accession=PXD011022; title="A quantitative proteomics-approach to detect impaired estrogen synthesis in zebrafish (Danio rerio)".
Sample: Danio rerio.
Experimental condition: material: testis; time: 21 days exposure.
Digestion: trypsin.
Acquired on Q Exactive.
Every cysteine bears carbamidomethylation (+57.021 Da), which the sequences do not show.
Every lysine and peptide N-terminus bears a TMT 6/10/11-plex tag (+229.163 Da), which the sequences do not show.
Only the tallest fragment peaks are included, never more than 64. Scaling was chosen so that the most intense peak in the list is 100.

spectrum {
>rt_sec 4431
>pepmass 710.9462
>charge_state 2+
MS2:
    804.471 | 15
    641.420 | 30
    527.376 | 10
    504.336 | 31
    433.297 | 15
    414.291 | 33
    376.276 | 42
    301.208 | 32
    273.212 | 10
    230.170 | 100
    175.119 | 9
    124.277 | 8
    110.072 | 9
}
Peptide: AILNYIAGK
How sure: very strong, 99%
Mods: only the fixed ones | Elemental formula: C61[13C]8H115N13[15N]2O16 | Calculated mass: 1419.8855 Da | Precursor mass error: -5.4 ppm | Backbone bonds with an ion: 7 of 8 | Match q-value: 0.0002
Peaks accounted for:
ion	m/z
tag ion	230.170
a1	273.212
b1	301.208
y1	376.276
b2	414.291
y2	433.297
y3	504.336
b3	527.376
b4	641.420